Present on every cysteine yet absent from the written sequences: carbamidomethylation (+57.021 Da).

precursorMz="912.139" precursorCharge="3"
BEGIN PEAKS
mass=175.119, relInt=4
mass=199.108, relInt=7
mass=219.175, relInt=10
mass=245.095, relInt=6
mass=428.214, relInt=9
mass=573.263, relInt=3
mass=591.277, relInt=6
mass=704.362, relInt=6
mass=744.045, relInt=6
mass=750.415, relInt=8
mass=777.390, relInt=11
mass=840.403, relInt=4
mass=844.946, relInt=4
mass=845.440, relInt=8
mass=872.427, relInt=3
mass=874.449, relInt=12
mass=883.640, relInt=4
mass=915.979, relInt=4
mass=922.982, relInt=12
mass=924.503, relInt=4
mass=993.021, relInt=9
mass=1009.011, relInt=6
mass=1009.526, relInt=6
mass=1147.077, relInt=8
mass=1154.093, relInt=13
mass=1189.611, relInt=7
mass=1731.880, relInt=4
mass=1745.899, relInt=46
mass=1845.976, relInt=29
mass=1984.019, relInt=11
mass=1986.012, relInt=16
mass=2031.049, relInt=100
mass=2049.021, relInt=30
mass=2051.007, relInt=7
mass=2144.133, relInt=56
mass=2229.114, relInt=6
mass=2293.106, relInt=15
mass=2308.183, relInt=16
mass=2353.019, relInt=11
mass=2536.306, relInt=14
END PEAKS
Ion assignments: 175.119 y1 +R, 844.946 y16 2+, 1745.899 y17 +G, 922.982 y18 2+ +V, 2031.049 y19 +W, 2144.133 y20 +L, 1154.093 y21 2+ +Y, 1189.611 y22 2+ +A, 2536.306 y24 +SA, 199.108 b2 +TP, 428.214 b5 +SAA, 591.277 b6 +Y, 704.362 b7 +L, 573.263 b6-H2O, 872.427 b8-H2O
Peptide: TPSAAYLWVGTGASEAE[Methyl]K[Methyl]TGAQELLR, 0.10; else TPSAAYLWVGTGASEAEK[Methyl]TGAQE[Methyl]LLR, 0.10; else TPSAAYLWVGTGASE[Methyl]AEK[Methyl]TGAQELLR, 0.10
Same sequence; the site is what is uncertain.

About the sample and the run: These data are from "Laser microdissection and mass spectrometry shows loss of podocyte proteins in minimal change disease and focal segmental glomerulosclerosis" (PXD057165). Species: Homo sapiens. Observational proteomic study comparing podocyte proteins in laser-microdissected glomeruli from kidney biopsies of adults with minimal change disease and primary focal segmental glomerulosclerosis against membranous nephropathy (proteinuric control) and time-zero kidney transplant biopsies (nonproteinuric control). Each case was processed and analysed separately by label-free LC-MS/MS. Sample details: material: kidney glomeruli (laser-microdissected, FFPE biopsy); clinical group: primary focal segmental glomerulosclerosis. The enzyme used for digestion was trypsin. The experiment used Q Exactive as its mass spectrometer.